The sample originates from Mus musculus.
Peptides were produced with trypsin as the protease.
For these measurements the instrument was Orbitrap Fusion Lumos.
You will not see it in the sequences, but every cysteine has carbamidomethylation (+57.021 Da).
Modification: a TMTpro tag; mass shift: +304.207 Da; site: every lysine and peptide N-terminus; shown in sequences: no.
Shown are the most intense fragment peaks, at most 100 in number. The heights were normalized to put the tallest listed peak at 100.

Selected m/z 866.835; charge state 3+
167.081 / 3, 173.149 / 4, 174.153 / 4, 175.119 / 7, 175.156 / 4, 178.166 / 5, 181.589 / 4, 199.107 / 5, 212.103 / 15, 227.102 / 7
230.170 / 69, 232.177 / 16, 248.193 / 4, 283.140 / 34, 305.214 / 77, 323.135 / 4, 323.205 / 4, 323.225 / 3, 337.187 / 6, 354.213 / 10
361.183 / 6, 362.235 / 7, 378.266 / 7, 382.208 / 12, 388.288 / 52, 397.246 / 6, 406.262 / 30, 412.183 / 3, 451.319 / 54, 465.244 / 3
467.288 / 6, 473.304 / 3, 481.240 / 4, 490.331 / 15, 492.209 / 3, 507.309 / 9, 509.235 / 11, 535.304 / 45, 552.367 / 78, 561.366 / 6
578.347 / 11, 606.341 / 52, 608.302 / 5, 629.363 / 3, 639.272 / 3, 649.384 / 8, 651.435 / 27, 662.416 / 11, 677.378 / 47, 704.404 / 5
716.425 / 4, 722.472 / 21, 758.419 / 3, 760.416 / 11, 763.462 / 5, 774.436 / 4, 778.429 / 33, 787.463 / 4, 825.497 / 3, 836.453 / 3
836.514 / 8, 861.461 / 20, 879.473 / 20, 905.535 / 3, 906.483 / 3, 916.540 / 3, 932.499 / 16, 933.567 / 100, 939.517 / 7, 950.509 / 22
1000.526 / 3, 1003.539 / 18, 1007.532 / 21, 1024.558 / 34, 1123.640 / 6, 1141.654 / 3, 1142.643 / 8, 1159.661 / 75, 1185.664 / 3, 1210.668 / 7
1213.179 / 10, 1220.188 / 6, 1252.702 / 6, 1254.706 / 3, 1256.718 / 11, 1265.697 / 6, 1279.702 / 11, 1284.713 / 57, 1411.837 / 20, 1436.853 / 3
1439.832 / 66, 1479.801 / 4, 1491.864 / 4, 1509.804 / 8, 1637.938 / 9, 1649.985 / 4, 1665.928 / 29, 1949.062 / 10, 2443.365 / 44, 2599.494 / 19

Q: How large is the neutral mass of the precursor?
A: First m/z − 1.00728, then × 3: 2597.483 Da.

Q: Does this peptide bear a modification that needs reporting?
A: Modifications to report: none.

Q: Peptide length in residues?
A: Its length is 17 residues.

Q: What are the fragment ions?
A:
mz,ion
199.107,int PE-CO
212.103,int PN
227.102,int PE
283.140,int PNA
305.214,whole tag
378.266,a1
382.208,int PNAV
406.262,b1
412.183,int EPNA
451.319,y1
467.288,y6++
490.331,int GK
507.309,a2
509.235,int PEPNA
535.304,b2
552.367,y2
561.366,int AGK
578.347,a3
606.341,b3
608.302,int PEPNAV
649.384,a4
651.435,y3
662.416,int TAGK
677.378,b4
716.425,int GKPE
722.472,y4
760.416,b5-H2O
778.429,b5
836.514,y5
861.461,b6-H2O
879.473,b6
916.540,y6-NH3
932.499,b7-H2O
933.567,y6
950.509,b7
1007.532,b8
1141.654,y8-H2O
1142.643,y8-NH3
1159.661,y8
1411.837,a9
1439.832,b9
1637.938,a11
1665.928,b11

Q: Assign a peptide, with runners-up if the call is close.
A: {"TEAATTAGKPEPNAVTK": 0.99}

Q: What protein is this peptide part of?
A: Microtubule-associated protein 4 (Map4, P27546), residues 933 to 949.

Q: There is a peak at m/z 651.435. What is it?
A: The peak at m/z 651.435 is y3: the last 3 residues (VTK), charge 1+.

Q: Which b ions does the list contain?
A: b1, b2, b3, b4, b5, b6, b7, b8, b9 and b11.

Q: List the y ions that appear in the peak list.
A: y1, y2, y3, y4, y5, y6 and y8.